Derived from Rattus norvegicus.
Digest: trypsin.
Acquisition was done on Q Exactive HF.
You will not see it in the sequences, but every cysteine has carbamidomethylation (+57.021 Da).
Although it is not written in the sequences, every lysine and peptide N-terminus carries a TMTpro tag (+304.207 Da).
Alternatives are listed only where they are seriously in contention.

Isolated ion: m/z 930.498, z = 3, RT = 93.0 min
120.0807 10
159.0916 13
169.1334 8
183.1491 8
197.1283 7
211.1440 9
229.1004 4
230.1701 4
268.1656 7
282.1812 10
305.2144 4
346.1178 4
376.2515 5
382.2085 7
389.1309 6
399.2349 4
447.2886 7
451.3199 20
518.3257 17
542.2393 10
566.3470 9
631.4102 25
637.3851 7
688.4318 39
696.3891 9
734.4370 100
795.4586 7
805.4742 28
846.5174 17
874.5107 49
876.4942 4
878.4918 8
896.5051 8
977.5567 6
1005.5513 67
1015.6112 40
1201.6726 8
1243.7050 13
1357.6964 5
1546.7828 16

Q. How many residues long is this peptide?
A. 21 residues.

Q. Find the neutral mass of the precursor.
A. Evaluating 3 × (m/z − 1.00728) gives 2788.472 Da.

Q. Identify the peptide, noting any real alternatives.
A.
1. AAAIGWMPVANCPMPLAPADK - very strong, 99%

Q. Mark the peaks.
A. 159.0916 [immonium W] | 169.1334 [int PV-28] | 183.1491 [int PL-28] | 197.1283 [int PV] | 211.1440 [int PL] | 229.1004 [int MP] | 268.1656 [int PVA] | 282.1812 [int PLA] | 305.2144 [whole tag] | 346.1178 [int ANC] | 376.2515 [b1] | 382.2085 [int PVAN] | 389.1309 [int CPM] | 447.2886 [b2] | 451.3199 [y1] | 518.3257 [b3] | 542.2393 [int PVANC] | 566.3470 [y2] | 631.4102 [b4] | 637.3851 [y3] | 688.4318 [b5] | 734.4370 [y4] | 805.4742 [y5] | 846.5174 [a6] | 874.5107 [b6] | 977.5567 [a7] | 1005.5513 [b7] | 1015.6112 [y7] | 1201.6726 [b9] | 1243.7050 [y9] | 1546.7828 [b12]

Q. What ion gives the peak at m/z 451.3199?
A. m/z 451.3199 is assigned as y1, that is, the last residue (K), charge 1+.

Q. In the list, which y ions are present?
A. y1, y2, y3, y4, y5, y7 and y9.